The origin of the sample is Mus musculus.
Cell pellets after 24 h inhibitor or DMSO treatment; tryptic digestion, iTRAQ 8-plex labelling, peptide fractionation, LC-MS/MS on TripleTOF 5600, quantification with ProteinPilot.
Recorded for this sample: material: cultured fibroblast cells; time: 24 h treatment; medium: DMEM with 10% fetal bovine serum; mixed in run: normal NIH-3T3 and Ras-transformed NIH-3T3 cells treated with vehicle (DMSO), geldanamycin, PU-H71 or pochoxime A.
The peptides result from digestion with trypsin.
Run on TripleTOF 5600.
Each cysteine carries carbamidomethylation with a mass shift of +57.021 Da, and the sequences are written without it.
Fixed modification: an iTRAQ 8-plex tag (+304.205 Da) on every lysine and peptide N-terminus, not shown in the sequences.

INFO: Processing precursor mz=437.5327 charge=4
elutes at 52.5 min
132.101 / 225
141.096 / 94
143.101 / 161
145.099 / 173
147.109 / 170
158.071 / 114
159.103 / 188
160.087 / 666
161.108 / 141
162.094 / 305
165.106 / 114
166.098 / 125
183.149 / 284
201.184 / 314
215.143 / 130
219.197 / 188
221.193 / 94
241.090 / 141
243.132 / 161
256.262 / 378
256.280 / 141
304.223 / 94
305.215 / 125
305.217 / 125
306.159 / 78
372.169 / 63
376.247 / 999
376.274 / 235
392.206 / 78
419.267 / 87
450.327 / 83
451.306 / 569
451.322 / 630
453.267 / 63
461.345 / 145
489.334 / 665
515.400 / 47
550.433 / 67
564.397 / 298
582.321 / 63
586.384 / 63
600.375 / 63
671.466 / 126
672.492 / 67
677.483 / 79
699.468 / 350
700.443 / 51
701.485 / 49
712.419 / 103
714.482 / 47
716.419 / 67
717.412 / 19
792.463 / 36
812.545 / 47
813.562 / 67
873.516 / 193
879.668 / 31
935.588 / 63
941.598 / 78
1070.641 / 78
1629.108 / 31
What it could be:
- ALPILEELLK, probability 99%
Modifications: only the fixed ones; Precursor error: -5.7 ppm; Matched intensity: 34%; Source protein: Protein O-mannosyl-transferase TMTC3 (Tmtc3, Q8BRH0); Position in protein: 726-735; Organism: Mus musculus; Stretches of unproven order: none
Fragment matches:
132.101 / 225 <n/a>
141.096 / 94 <n/a>
143.101 / 161 <n/a>
145.099 / 173 <n/a>
147.109 / 170 <n/a>
158.071 / 114 <n/a>
159.103 / 188 <n/a>
160.087 / 666 <n/a>
161.108 / 141 <n/a>
162.094 / 305 <n/a>
165.106 / 114 <n/a>
166.098 / 125 <n/a>
183.149 / 284 <n/a>
201.184 / 314 <n/a>
215.143 / 130 <n/a>
219.197 / 188 <n/a>
221.193 / 94 <n/a>
241.090 / 141 <n/a>
243.132 / 161 <n/a>
256.262 / 378 <n/a>
256.280 / 141 <n/a>
304.223 / 94 <n/a>
305.215 / 125 <n/a>
305.217 / 125 <n/a>
306.159 / 78 <n/a>
372.169 / 63 <n/a>
376.247 / 999 <b1+>
376.274 / 235 <n/a>
392.206 / 78 <n/a>
419.267 / 87 <n/a>
450.327 / 83 <n/a>
451.306 / 569 <n/a>
451.322 / 630 <y1+>
453.267 / 63 <int(PILE)>
461.345 / 145 <a2+>
489.334 / 665 <b2+>
515.400 / 47 <n/a>
550.433 / 67 <n/a>
564.397 / 298 <y2+>
582.321 / 63 <n/a>
586.384 / 63 <b3+>
600.375 / 63 <n/a>
671.466 / 126 <n/a>
672.492 / 67 <n/a>
677.483 / 79 <y3+>
699.468 / 350 <b4+>
700.443 / 51 <n/a>
701.485 / 49 <n/a>
712.419 / 103 <n/a>
714.482 / 47 <n/a>
716.419 / 67 <n/a>
717.412 / 19 <n/a>
792.463 / 36 <n/a>
812.545 / 47 <b5+>
813.562 / 67 <n/a>
873.516 / 193 <n/a>
879.668 / 31 <n/a>
935.588 / 63 <y5+>
941.598 / 78 <b6+>
1070.641 / 78 <b7+>
1629.108 / 31 <n/a>